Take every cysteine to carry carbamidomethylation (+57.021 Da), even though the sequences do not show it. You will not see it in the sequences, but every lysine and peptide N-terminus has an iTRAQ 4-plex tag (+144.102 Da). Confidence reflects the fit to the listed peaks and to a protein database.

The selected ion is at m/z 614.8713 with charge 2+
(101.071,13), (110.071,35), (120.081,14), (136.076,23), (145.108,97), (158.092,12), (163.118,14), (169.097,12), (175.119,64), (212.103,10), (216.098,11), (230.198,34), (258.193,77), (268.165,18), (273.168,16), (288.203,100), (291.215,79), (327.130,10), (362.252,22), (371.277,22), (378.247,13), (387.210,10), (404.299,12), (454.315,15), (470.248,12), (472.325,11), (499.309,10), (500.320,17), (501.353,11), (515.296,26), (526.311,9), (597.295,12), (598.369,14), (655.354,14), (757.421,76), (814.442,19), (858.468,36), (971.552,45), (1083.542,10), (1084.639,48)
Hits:
* LITPAVVSER (fairly confident)
Molecular formula: C52[13C]3H97N14[15N]O16; Calculated mass: 1227.7309 Da; Mass error: -2.3 ppm; Share of listed intensity explained: 46%; Backbone bonds with an ion: 4 of 9; Taxon: Mus musculus
Labelled peaks:
(101.071,13) = ?, (110.071,35) = ?, (120.081,14) = ?, (136.076,23) = ?, (145.108,97) = whole tag, (158.092,12) = y1-NH3, (163.118,14) = ?, (169.097,12) = ?, (175.119,64) = y1, (212.103,10) = ?, (216.098,11) = ?, (230.198,34) = a1, (258.193,77) = b1, (268.165,18) = int(PAV), (273.168,16) = ?, (288.203,100) = ?, (291.215,79) = ?, (327.130,10) = ?, (362.252,22) = ?, (371.277,22) = b2, (378.247,13) = ?, (387.210,10) = ?, (404.299,12) = ?, (454.315,15) = b3-H2O, (470.248,12) = ?, (472.325,11) = b3, (499.309,10) = ?, (500.320,17) = ?, (501.353,11) = ?, (515.296,26) = ?, (526.311,9) = ?, (597.295,12) = ?, (598.369,14) = ?, (655.354,14) = ?, (757.421,76) = y7, (814.442,19) = ?, (858.468,36) = y8, (971.552,45) = y9, (1083.542,10) = ?, (1084.639,48) = ?

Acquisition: Sample species: Mus musculus. Experimental condition: material: sperm; itraq mix: Cmtm4 knockout and wild type. Proteolysis: trypsin. The mass spectrometer was Q Exactive.